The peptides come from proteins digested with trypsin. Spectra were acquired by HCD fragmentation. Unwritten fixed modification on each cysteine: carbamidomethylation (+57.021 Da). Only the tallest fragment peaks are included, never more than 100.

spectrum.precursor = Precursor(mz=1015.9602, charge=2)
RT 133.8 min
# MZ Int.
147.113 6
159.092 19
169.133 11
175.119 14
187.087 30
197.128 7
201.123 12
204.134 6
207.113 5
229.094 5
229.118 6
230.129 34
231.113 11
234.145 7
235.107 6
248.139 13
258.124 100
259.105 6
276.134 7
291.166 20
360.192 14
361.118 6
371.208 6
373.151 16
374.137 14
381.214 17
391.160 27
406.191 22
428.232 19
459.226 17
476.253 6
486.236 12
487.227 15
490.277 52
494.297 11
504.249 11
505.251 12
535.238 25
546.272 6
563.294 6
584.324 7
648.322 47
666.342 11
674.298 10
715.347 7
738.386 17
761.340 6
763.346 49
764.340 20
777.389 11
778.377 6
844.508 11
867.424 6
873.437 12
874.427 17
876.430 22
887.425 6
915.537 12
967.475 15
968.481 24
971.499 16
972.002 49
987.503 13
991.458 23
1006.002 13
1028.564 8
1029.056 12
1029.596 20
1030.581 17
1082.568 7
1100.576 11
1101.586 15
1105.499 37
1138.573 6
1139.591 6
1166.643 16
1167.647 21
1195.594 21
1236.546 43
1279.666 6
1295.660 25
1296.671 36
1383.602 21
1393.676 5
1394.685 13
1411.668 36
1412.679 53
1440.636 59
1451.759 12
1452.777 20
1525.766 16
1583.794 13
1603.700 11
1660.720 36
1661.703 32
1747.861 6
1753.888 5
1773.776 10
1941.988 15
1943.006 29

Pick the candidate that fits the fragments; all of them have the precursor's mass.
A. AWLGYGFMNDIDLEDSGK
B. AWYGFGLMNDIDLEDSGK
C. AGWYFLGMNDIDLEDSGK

AWLGYGFMNDIDLEDSGK, labeled A.

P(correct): 99%
Marked peaks: 258.124 [b2] | 1440.636 [y13] | 763.346 [y7] | 1236.546 [y11] | 1105.499 [y10] | 1660.720 [y15] | 230.129 [a2] | 535.238 [y5] | 991.458 [y9] | 406.191 [y4] | 876.430 [y8] | 1383.602 [b12] | 291.166 [y3] | 159.092 [immonium W] | 428.232 [b4] | 487.227 [y9-H2O(2+)] | 1603.700 [y14] | 204.134 [y2] | 361.118 [int. MND] | 147.113 [y1] | 371.208 [b3]
Probably co-isolated: VKDDSESLLLPVYMGVEHNAASWLVLR, charge 3, m/z 1014.53; its peaks: 175.119 [y1] | 674.298 [b6] | 844.508 [y7] | 915.537 [y8] | 987.503 [b9] | 1166.643 [y10] | 1941.988 [y17]